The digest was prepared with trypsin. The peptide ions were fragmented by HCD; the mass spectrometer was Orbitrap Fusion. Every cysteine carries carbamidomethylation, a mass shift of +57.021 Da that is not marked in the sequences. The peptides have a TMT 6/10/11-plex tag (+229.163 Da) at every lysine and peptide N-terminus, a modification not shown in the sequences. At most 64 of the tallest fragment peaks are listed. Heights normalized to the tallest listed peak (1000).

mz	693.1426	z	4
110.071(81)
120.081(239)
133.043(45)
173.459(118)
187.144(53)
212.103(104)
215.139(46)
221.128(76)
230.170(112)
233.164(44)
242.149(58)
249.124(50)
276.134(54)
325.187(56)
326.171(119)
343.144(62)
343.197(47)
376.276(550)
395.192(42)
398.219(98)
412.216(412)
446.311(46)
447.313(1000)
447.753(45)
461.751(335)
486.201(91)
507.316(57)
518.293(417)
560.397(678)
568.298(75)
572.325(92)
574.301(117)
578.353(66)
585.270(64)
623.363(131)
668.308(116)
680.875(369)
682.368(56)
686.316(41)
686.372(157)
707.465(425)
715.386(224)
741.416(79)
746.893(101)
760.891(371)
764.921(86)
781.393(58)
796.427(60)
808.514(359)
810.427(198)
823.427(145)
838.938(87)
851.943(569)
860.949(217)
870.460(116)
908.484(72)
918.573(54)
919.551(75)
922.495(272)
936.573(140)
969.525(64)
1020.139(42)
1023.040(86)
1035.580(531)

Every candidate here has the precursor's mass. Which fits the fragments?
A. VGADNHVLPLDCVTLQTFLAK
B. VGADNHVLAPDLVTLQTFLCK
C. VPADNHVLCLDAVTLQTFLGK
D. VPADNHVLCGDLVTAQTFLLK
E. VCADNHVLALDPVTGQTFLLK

Which one? A, VGADNHVLPLDCVTLQTFLAK. Number of matched b and y ions: 19 for A, 9 for B, 1 for C, 4 for D and 1 for E.

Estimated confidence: confident, 99%
Peak annotations:
m/z 110.071: immonium H
m/z 120.081: immonium F
m/z 133.043: immonium C(cam)
m/z 187.144: int TL-CO
m/z 215.139: int TL
m/z 221.128: int TF-CO
m/z 230.170: whole tag
m/z 242.149: int LQ
m/z 249.124: int TF
m/z 325.187: int TLQ-H2O
m/z 326.171: int PLD
m/z 343.197: int TLQ
m/z 376.276: y1
m/z 412.216: b6++
m/z 447.313: y2
m/z 461.751: b7++
m/z 486.201: int PLDC
m/z 518.293: b8++
m/z 560.397: y3
m/z 572.325: b4
m/z 585.270: int PLDCV
m/z 623.363: b10++
m/z 680.875: b11++
m/z 686.316: int PLDCVT
m/z 686.372: b5
m/z 707.465: y4
m/z 760.891: b12++
m/z 808.514: y5
m/z 810.427: b13++
m/z 823.427: b6
m/z 851.943: b14-H2O++
m/z 860.949: b14++
m/z 908.484: b15-H2O++
m/z 919.551: y6-NH3
m/z 922.495: b7
m/z 936.573: y6
m/z 1023.040: b17-H2O++
m/z 1035.580: b8